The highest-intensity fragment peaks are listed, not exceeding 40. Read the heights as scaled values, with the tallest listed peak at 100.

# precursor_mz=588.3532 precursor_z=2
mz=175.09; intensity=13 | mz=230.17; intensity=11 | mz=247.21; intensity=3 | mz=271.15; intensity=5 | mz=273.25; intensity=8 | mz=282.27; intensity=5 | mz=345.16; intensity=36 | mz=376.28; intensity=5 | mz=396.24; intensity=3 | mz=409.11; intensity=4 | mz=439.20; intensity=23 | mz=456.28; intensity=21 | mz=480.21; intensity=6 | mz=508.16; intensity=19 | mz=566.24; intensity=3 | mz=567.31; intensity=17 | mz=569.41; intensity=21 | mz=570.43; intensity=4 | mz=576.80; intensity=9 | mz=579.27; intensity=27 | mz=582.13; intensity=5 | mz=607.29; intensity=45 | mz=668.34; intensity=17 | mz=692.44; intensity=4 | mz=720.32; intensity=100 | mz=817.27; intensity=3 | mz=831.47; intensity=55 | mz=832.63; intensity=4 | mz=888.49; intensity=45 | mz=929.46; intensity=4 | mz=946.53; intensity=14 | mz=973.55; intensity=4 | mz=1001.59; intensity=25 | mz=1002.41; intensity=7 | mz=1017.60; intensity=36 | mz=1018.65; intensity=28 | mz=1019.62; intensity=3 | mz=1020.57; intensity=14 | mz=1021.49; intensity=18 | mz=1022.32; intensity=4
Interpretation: (tmt)-DYVLPALR, very high, 99%
PTMs: a TMT 6/10/11-plex tag on the N-terminus | Theoretical neutral mass: 1174.6913 Da | Precursor error: +0.5 ppm | Explained intensity: 67% | Backbone bonds with an ion: 6 of 7 | Protein's organism: Paratrimastix pyriformis
Fragment annotation: 175.09 (y1); 271.15 (y2-NH3); 345.16 (b1); 439.20 (y4-NH3); 456.28 (y4); 480.21 (a2); 508.16 (b2); 569.41 (y5); 570.43 (y5 iso1); 607.29 (b3); 668.34 (y6); 692.44 (a4); 720.32 (b4); 831.47 (y7); 832.63 (y7 iso1); 888.49 (b6); 973.55 (a7); 1001.59 (b7); 1002.41 (b7 iso1)

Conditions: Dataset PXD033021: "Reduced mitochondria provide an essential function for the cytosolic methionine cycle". Sample organism: Paratrimastix pyriformis. Experimental condition: material: cells; tmt channels: differential centrifugation subcellular fractions (LOPIT). The sample was digested using trypsin. The instrument in this experiment was Orbitrap Fusion; ions were fragmented by CID. Fragment tolerance: 0.5 m/z.